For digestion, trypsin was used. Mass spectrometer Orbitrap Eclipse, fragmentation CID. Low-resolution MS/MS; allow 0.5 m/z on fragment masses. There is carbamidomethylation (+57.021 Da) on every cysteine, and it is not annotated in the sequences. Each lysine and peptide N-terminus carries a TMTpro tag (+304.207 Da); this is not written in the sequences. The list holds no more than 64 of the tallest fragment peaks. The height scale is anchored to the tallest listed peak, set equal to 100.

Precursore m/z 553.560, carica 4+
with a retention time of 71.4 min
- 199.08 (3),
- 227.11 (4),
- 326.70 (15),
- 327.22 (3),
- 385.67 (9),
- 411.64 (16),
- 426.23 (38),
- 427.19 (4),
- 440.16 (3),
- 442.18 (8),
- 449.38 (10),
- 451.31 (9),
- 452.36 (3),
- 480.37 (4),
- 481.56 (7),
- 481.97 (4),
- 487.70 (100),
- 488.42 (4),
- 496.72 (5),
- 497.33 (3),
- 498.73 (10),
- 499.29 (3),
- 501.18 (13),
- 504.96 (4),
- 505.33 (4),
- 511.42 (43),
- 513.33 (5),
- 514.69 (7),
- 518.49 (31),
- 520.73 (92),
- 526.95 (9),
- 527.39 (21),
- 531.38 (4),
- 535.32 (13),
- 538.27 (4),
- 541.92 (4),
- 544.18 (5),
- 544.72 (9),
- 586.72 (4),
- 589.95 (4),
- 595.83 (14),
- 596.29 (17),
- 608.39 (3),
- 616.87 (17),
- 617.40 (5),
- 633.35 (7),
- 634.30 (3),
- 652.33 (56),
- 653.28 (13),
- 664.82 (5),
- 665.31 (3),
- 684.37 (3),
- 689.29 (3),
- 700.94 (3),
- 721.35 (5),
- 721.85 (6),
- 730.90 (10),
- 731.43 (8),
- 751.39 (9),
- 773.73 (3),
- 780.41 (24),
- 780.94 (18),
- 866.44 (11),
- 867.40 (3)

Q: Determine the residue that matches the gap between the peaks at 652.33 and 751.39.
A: For a gap of 99.06, the match is valine (V), with residue mass 99.07.

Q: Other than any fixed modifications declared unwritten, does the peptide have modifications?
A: Nope.

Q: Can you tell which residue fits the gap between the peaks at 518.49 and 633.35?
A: The spacing comes out at 114.86. That corresponds to aspartate (D), residue mass 115.03.

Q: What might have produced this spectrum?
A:
* AAADHILVHLDVPEPGPR: near certain

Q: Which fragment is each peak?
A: y6++ at 326.70; b5++ at 385.67; b9+++ at 411.64; y4 at 426.23; y4 M+1 at 427.19; b10+++ at 449.38; b11+++ at 487.70; b7++ at 498.73; b3 at 518.49; b12+++ at 520.73; y14+++ at 526.95; y5-NH3 at 538.27; b14+++ at 596.29; b9++ at 616.87; b4 at 633.35; y6 at 652.33; y6 M+1 at 653.28; b11++ at 730.90; y7 at 751.39; b12++ at 780.41; y8 at 866.44; y8 M+1 at 867.40

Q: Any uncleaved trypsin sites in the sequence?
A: None were missed.

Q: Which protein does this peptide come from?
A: Transcriptional regulator, TetR family (KY5_5434c, A0A291QFR7), residues 115 to 132.

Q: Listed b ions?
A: b3, b4, b5, b7, b9, b10, b11, b12 and b14.

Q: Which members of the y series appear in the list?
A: y4, y6, y7, y8 and y14.